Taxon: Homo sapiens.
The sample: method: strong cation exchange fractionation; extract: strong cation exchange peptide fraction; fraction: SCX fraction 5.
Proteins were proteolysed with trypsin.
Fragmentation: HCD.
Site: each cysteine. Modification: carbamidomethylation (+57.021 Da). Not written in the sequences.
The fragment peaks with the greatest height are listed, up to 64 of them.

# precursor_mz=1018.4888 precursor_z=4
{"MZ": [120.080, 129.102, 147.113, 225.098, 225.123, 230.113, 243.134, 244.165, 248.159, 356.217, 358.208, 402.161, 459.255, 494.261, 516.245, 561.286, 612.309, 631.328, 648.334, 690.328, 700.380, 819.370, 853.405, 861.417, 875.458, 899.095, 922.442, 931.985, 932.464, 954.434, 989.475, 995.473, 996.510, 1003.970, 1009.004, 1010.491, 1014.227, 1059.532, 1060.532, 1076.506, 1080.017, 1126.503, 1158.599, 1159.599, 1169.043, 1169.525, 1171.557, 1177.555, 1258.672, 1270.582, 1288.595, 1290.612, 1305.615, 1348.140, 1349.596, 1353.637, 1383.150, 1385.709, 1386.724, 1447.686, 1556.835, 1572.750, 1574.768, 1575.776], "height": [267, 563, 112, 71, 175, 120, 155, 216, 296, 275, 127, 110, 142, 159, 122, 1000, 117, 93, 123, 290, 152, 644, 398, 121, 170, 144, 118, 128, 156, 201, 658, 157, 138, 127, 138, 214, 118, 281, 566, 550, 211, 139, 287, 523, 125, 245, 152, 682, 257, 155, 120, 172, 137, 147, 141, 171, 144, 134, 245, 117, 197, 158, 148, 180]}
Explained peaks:
mz,ion
147.11,y1
248.16,y2
561.29,y5
690.33,y6
819.37,y7
989.48,y9
1076.51,y10
1177.56,y11
1305.62,y12
931.99,b16^2
996.51,b17^2
1290.61,b22^2
1383.15,b24^2
922.44,b24^3
129.10,y1-18
1288.60,y12-17
120.08,imm(F)
Ranking:
* KVDLETLKEDSEFTKVEMDNLDNAQTSGIEEPSETK isolated at M+1 (confidence 0.85)
Calculated mass: 4068.9209 Da
Share of listed intensity explained: 41%
Bonds covered: 12 of 35
Source protein: Remodeling and spacing factor 1 (RSF1, Q96T23)
Protein positions: 663-698
Species: Homo sapiens
Order not shown by the fragments: K1-V16, M18-D22, N23-A24, G28-I29, P32-E34